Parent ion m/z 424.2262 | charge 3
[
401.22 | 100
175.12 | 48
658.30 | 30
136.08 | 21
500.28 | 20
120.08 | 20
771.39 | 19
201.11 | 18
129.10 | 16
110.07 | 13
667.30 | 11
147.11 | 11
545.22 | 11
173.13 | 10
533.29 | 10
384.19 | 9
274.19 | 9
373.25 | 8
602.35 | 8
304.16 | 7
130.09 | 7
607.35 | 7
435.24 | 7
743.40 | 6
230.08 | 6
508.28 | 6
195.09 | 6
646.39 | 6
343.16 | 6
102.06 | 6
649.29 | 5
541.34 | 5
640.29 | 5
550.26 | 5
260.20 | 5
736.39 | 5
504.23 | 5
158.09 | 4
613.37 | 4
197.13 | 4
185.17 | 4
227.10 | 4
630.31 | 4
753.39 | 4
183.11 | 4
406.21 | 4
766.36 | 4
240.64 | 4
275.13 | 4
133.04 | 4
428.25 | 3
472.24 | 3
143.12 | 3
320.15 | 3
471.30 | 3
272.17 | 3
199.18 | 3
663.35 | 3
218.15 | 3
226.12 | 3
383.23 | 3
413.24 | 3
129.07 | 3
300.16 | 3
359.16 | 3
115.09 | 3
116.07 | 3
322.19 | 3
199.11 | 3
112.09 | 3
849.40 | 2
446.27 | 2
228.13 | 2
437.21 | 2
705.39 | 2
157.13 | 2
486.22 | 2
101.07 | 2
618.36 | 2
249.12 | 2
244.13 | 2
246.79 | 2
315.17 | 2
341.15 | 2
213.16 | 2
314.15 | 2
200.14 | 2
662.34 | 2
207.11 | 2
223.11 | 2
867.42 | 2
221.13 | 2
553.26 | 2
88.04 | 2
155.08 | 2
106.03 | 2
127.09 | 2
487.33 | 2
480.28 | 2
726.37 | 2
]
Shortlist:
- DDKGELLVPER, probability 95%
Formula: C54H91N15O20; Precursor mass error: +0.2 ppm; Intensity explained: 50%; Bonds covered: 8 of 10; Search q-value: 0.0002; Precursor neutral mass: 1269.657 Da
Peak assignments:
401.22 y3
175.12 y1
658.30 b6
500.28 y4
771.39 b7
201.11 y3++
545.22 b5
384.19 y3-NH3
304.16 y2
743.40 a7
102.06 Imm-E
640.29 b6-H2O
158.09 y1-NH3
613.37 y5
197.13 int. VP
185.17 int. LV-CO
227.10 int. PE
630.31 a6
753.39 b7-H2O
428.25 y7++
413.24 int. GELL
300.16 int. GEL
359.16 b3
199.11 int. PE-CO
112.09 Imm-R-NH3
244.13 int. DK
315.17 int. KGE
341.15 b3-H2O
213.16 int. LV
88.04 a1

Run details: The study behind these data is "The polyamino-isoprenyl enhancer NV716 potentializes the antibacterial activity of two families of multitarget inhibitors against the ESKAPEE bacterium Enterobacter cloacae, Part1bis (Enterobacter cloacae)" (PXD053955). The sample under study is from Enterobacter cloacae. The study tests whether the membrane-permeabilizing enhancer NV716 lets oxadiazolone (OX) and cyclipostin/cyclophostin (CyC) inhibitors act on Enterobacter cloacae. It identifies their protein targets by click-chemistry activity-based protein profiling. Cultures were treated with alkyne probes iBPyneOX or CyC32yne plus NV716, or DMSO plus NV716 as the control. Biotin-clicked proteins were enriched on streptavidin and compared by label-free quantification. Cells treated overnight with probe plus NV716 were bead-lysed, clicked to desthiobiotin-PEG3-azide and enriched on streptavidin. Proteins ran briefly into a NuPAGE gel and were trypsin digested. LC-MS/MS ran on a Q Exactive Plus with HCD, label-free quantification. Digest: trypsin. The experiment used Q Exactive Plus as its mass spectrometer. These are deconvoluted peaks, so an ion of higher charge, the precursor included, can appear at its 1+ m/z.